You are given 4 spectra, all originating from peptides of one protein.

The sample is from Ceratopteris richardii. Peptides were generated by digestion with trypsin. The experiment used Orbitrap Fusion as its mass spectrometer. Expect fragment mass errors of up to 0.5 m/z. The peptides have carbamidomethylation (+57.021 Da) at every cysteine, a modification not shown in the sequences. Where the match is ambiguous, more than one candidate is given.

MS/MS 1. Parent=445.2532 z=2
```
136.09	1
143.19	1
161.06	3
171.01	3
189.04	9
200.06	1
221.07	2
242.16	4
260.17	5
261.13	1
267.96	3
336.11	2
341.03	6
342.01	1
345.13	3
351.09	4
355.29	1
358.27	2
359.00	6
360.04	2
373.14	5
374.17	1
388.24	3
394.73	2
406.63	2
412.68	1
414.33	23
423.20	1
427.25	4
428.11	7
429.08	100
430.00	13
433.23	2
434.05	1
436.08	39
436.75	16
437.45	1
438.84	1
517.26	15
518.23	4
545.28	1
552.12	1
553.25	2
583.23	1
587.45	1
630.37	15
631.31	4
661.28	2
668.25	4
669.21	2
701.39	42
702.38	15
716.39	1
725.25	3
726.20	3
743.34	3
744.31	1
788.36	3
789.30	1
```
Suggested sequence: TSAIEQIK, probability 99%
Annotated peaks: y3 = 388.24 | y4 = 517.26 | y5 = 630.37 | y6 = 701.39 | y7 = 788.36 | b2 = 189.04 | b4 = 373.14 | b7 = 743.34 | b2-18 = 171.01 | a2 = 161.06 | precursor-18^2 = 436.08 | b4 isotope = 374.17 | y4 isotope = 518.23 | y5 isotope = 631.31 | y6 isotope = 702.38 | b7 isotope = 744.31 | y7 isotope = 789.30

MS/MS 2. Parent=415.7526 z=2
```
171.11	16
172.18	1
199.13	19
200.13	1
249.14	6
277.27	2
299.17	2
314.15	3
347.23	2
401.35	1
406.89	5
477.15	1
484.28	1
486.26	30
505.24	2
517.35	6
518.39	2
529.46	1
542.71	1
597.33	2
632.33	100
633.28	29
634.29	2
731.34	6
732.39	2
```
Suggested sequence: VVDGLSLK, probability 99%
Annotated peaks: y3 = 347.23 | y5 = 517.35 | y6 = 632.33 | y7 = 731.34 | b2 = 199.13 | b3 = 314.15 | b5 = 484.28 | a2 = 171.11 | precursor-18^2 = 406.89 | y5 isotope = 518.39 | y6 isotope = 633.28 | y7 isotope = 732.39

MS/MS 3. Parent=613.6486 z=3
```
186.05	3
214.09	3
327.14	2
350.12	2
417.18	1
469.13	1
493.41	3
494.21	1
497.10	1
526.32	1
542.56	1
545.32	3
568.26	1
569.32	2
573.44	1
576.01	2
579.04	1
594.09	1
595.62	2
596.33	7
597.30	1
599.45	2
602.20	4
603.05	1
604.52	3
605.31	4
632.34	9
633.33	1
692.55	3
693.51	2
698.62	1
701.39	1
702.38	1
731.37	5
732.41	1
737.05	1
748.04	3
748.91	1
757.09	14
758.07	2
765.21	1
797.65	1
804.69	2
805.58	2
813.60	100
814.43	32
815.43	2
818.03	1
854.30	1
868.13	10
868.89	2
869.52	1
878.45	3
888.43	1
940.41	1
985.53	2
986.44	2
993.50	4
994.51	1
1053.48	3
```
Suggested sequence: NVLENHFPGEEEVVVK, probability 99%
Annotated peaks: y9 = 985.53 | y9^2 = 493.41 | y12^2 = 692.55 | y13^2 = 757.09 | y14^2 = 813.60 | b2 = 214.09 | a2 = 186.05 | y9 isotope = 986.44

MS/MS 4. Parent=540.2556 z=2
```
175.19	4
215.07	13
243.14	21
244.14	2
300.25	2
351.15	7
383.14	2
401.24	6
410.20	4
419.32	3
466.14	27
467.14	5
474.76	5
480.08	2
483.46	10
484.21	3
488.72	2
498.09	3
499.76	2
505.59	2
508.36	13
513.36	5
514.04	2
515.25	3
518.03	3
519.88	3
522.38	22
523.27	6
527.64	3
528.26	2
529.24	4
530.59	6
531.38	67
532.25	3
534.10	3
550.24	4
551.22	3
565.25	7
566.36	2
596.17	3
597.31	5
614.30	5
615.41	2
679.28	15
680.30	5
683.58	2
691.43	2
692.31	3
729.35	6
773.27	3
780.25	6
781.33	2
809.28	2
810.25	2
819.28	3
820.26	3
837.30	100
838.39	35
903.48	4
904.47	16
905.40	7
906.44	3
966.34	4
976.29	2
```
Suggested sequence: LEGTNVDM[Oxidation]GK, probability 99%
Annotated peaks: y3 = 351.15 | y4 = 466.14 | y5 = 565.25 | y6 = 679.28 | y7 = 780.25 | y8 = 837.30 | y9 = 966.34 | y9^2 = 483.46 | b2 = 243.14 | b3 = 300.25 | b4 = 401.24 | b5 = 515.25 | b6 = 614.30 | b7 = 729.35 | y8-18 = 819.28 | b4-18 = 383.14 | b6-17 = 597.31 | a2 = 215.07 | precursor-18^2 = 531.38 | y4 isotope = 467.14 | y5 isotope = 566.36 | b6 isotope = 615.41 | y6 isotope = 680.30 | y7 isotope = 781.33 | y8 isotope = 838.39

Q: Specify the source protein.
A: Succinate--CoA ligase [ADP-forming] subunit beta, mitochondrial (KP509_13G077600, A0A8T2TJ41).

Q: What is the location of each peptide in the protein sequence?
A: NVLENHFPGEEEVVVK (61-76), VVDGLSLK (199-206), TSAIEQIK (211-218), LEGTNVDMGK (385-394).

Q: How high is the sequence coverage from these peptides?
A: Residue count: 42 covered of 422 total (10%).